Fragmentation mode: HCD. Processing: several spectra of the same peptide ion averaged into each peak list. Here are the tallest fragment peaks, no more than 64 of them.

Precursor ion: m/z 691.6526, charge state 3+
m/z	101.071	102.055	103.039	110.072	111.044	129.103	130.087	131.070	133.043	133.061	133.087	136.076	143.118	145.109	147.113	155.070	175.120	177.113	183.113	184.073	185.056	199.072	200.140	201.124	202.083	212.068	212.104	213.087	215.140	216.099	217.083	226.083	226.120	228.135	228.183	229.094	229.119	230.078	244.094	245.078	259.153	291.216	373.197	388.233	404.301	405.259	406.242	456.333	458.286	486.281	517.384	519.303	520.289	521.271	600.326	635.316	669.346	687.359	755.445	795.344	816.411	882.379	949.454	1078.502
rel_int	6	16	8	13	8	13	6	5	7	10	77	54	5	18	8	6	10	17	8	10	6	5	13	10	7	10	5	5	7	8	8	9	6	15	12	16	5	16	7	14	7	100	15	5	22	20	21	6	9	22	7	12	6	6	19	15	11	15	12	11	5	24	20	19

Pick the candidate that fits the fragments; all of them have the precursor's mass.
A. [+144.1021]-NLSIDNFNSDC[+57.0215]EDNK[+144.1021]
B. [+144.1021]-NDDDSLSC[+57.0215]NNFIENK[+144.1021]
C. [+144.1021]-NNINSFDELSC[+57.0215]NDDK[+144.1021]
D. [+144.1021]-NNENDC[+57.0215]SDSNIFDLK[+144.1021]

Best fit: C
Matched b and y ions by option: 5 for A, 4 for B, 13 for C and 4 for D.

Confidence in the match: 99%
Peak annotations:
291.216  y1
406.242  y2
521.271  y3
635.316  y4
795.344  y5
882.379  y6
259.153  b1
373.197  b2
486.281  b3
600.326  b4
687.359  b5
949.454  b7
1078.502  b8
388.233  y2-H2O
669.346  b5-H2O
816.411  b6-H2O
458.286  a3
102.055  immonium E
133.043  immonium C(cam)
145.109  whole tag